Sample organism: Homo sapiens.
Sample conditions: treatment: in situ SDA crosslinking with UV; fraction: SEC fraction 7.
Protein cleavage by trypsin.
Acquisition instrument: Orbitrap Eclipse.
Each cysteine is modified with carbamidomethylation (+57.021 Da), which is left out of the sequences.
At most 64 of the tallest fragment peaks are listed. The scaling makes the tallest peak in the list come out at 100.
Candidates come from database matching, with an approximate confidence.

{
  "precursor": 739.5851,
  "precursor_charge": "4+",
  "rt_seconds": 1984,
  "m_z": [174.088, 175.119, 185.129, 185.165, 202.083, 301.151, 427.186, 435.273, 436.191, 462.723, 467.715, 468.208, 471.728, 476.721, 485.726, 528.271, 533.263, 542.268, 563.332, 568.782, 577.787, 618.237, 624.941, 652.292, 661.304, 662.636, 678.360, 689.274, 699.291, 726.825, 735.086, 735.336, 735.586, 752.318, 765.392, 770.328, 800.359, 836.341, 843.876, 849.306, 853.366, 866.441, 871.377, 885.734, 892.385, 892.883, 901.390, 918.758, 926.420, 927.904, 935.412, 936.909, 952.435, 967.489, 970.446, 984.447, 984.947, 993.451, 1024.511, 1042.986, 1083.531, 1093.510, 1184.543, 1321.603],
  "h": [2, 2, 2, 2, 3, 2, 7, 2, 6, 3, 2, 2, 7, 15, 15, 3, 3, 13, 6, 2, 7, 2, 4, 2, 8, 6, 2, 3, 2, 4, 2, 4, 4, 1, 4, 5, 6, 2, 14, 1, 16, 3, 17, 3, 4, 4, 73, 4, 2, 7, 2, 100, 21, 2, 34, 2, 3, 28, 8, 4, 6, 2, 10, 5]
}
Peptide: NSVCHTATVIAN[Deamidated]SFMHCGTTSDQFLR
ID confidence: almost certain, 99%
PTMs: deamidation on N12
Chemical formula: C123H191N37O42S3
Precursor mass error: +0.1 ppm
Bond coverage: 21 of 25
Peaks accounted for:
936.909 y16++
901.390 y15++
970.446 b9+
993.451 y17++
952.435 b9-H2O+
871.377 b8+
853.366 b8-H2O+
485.726 b9++
476.721 b9-H2O++
843.876 y14++
542.268 b10++
1184.543 y10+
1024.511 y9+
661.304 y11++
577.787 b11++
427.186 b8-H2O++
927.904 y16-H2O++
563.332 y4+
800.359 y13++
1083.531 b10+
662.636 y17+++
436.191 b8++
770.328 b7+
1321.603 y11+
892.883 y15-NH3++
735.336 parent-NH3++++
624.941 y16+++
918.758 y24+++
765.392 y6+
726.825 y12++
735.586 parent-NH3++++ isotope
892.385 y15-H2O++
1042.986 y18++
866.441 y7+
202.083 b2+
533.263 b10-H2O++
984.947 y17-H2O++ isotope
885.734 y23+++
735.086 parent-H2O++++
174.088 a2+
1093.510 y19++
175.119 y1+
568.782 b11-H2O++
984.447 y17-H2O++
699.291 b6+
678.360 y5+
185.129 int. IA
301.151 b3+
435.273 y3+
967.489 y8+
752.318 b7-H2O+